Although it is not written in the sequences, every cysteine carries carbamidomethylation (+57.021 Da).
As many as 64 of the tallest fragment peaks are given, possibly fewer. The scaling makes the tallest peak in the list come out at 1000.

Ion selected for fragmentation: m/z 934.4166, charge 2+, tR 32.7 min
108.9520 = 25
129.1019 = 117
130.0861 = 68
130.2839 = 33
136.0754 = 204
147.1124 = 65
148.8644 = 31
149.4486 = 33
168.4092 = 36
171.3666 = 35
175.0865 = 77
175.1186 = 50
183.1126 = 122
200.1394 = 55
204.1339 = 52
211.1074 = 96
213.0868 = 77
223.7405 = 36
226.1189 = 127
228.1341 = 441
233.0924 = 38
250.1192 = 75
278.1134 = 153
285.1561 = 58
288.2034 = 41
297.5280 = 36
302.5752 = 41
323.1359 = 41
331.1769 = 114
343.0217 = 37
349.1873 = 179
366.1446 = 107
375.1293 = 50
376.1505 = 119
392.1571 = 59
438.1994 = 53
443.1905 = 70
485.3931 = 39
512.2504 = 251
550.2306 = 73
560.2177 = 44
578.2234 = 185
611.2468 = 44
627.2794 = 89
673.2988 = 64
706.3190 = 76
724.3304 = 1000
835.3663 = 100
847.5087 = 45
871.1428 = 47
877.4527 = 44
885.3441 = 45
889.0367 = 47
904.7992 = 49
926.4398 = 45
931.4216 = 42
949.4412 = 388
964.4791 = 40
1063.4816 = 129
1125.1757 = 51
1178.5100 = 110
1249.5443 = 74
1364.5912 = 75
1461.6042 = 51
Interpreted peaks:
- y1 +K, 147.11
- y2 +W(ox), 349.19
- y3 +Y, 512.25
- y4 +D, 627.28
- y5 +P, 724.33
- y7 +PQ, 949.44
- y8 +N, 1063.48
- y9 +D, 1178.51
- y10 +A, 1249.54
- b2 +LN, 228.13
- y1-H2O, 129.10
- y1-NH3, 130.09
- y2-H2O, 331.18
- y5-H2O, 706.32
- y6-NH3, 835.37
- y7-H2O, 931.42
- b2-NH3, 211.11
- b6-NH3, 673.30
- a2, 200.14
- internal PD, 213.09
- internal PQ, 226.12
- internal NY-CO, 250.12
- internal NY, 278.11
- internal YW(ox), 366.14
- internal PDY, 376.15
- internal NYN, 392.16
- internal PQPD, 438.20
- internal PDYW(ox), 578.22
- imm. Y, 136.08
Sequence: LNYNNADNPQPDYW(ox)K (strong)
Mods: oxidation on W14; Molecular formula: C83H114N22O28; Theoretical neutral mass: 1866.8173 Da; Matched intensity: 73%; Bond coverage: 10 of 14; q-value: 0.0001; Precursor neutral mass: 1866.819 Da; Residues whose order the peaks leave open: L1-N2, Y3-N5, P9-Q10

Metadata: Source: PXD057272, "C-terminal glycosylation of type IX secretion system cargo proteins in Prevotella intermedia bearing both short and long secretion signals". Sample species: Prevotella intermedia ATCC 25611 = DSM 20706. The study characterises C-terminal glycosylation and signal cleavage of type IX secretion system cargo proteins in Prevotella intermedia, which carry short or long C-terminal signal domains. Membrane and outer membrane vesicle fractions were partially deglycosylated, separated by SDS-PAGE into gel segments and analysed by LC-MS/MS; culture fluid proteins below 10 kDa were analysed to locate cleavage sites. Sample conditions: strain: ATCC 25611; medium: brain-heart infusion and tryptic soy broth with hemin, vitamin K and cysteine; time: 24 h growth. enzyme=trypsin. Data were collected on Orbitrap Fusion Lumos.